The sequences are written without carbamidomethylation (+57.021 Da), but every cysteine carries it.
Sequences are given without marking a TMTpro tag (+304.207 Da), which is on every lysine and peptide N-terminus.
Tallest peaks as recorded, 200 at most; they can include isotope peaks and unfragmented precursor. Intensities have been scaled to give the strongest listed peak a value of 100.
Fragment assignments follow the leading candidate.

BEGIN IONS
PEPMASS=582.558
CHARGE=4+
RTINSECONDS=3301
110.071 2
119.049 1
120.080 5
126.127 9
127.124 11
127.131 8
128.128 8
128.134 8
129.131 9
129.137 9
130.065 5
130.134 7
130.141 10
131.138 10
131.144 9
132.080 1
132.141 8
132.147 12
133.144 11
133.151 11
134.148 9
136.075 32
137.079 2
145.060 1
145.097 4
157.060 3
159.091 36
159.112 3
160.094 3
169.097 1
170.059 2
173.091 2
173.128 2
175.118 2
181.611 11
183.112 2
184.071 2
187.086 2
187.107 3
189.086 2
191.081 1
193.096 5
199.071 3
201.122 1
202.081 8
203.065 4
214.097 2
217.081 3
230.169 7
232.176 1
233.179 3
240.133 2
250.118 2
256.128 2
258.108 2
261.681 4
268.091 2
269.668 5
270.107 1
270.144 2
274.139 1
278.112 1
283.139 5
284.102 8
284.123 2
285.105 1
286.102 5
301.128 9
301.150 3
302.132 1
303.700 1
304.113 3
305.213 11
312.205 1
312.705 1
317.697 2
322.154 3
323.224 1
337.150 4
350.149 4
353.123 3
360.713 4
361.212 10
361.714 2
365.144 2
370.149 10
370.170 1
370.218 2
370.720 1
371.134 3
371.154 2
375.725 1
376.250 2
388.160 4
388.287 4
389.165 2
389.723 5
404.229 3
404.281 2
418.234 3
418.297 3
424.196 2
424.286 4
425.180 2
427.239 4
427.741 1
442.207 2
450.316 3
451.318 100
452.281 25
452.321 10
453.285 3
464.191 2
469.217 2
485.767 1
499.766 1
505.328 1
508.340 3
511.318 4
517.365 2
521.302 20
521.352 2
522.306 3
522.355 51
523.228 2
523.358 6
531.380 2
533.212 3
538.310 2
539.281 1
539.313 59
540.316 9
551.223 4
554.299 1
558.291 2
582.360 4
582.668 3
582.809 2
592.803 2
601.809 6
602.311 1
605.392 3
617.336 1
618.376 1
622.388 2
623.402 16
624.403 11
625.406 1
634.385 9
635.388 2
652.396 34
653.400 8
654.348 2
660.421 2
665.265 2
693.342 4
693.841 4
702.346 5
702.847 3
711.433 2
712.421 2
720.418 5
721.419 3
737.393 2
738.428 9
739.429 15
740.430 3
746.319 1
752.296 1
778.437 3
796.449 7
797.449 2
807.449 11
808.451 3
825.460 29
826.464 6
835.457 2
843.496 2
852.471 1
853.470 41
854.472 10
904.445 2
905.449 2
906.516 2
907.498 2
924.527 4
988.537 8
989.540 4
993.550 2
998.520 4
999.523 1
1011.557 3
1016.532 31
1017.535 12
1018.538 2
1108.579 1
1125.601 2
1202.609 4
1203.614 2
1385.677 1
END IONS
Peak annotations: y1 = 451.318 | b2 = 539.313 | y2 = 522.355 | b6 = 853.470 | Imm-W = 159.091 | b3 = 652.396 | Imm-Y = 136.075 | b7 = 1016.532 | y5 = 825.460 | b1 = 452.281 | b2-H2O = 521.302 | y3 = 623.402 | b4 = 739.429 | reporter ion = 132.147 | b7 iso1 = 1017.535 | reporter ion = 133.144 | y3 iso1 = 624.403 | reporter ion = 133.151 | y5-H2O = 807.449 | tag ion = 305.213 | reporter ion = 127.124 | y1 iso1 = 452.321 | reporter ion = 131.138 | internal WNS-H2O = 370.149 | b6 iso1 = 854.472 | reporter ion = 130.141 | reporter ion = 129.131 | reporter ion = 131.144 | reporter ion = 134.148 | y4 = 738.428 | b3-H2O = 634.385 | internal WN = 301.128 | reporter ion = 126.127 | b2 iso1 = 540.316 | reporter ion = 129.137 | reporter ion = 128.134 | reporter ion = 127.131 | reporter ion = 132.141 | reporter ion = 128.128 | internal NS = 202.081 | b3 iso1 = 653.400 | a7 = 988.537 | reporter ion = 130.134 | b5 = 796.449 | y5 iso1 = 826.464 | y2 iso1 = 523.358 | internal SDT-H2O = 286.102 | Imm-F = 120.080 | y4-H2O = 720.418 | internal NSV-H2O = 283.139 | internal YW = 350.149 | b7-H2O = 998.520 | y2++ = 261.681 | internal WNS = 388.160 | internal TA-CO = 145.097 | b8 = 1202.609 | a7 iso1 = 989.540 | a2 = 511.318 | internal SD = 203.065 | y4-H2O++ = 360.713 | a1 = 424.286 | internal YWNS = 551.223 | y6 = 924.527 | b1 iso1 = 453.285 | b2-H2O iso1 = 522.306 | internal SV-CO = 159.112 | internal YW-CO = 322.154 | internal DT = 217.081 | y4-H2O iso1 = 721.419 | y5-H2O iso1 = 808.451 | b5-H2O = 778.437 | y7 = 1011.557 | internal SDT = 304.113 | b4 iso1 = 740.430 | y5-H2O++ = 404.229 | internal DT-H2O = 199.071 | Imm-W iso1 = 160.094 | y3-H2O = 605.392 | internal SV = 187.107 | internal NSV = 301.150 | y7-H2O = 993.550 | internal YWN = 464.191 | y6-H2O = 906.516 | y6-NH3 = 907.498 | internal TA = 173.091 | y8 = 1125.601 | b5 iso1 = 797.449 | b7 iso2 = 1018.538 | internal SGGY = 365.144 | internal SVS-H2O = 256.128 | internal DT-CO = 189.086 | a4 = 711.433 | b6-H2O = 835.457 | b3-H2O iso1 = 635.388 | internal SVSD = 389.165 | b8 iso1 = 1203.614 | internal SL-CO = 173.128 | internal NS-H2O = 184.071 | internal SL-H2O = 183.112 | internal VSD-H2O = 284.123 | Imm-Y iso1 = 137.079 | internal GGY = 278.112 | internal SG = 145.060 | internal SV-H2O = 169.097 | internal VSD = 302.132 | y3 iso2 = 625.406 | y2-NH3 = 505.328 | internal SVS = 274.139 | y3++ = 312.205 | b10-H2O = 1385.677 | y8-H2O++ = 554.299 | b7-H2O iso1 = 999.523 | internal SL = 201.122 | y8-NH3 = 1108.579
Leading candidate: FSLSGGYWNSVSDTAK
Confidence: very high
Modifications: only the fixed ones | Theoretical neutral mass: 2326.2091 Da | Bond coverage: 15 of 15 | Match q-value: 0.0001 | Source protein: Ribosomal protein S6 kinase alpha-3 (RPS6KA3, P51812) | Protein positions: 638-653 | Organism: Homo sapiens | Neutral mass: 2326.203 Da | Residues whose order the peaks leave open: none

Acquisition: Source organism: Homo sapiens. The digestion used trypsin. Tandem mass spectra were obtained on Orbitrap Eclipse by means of HCD fragmentation.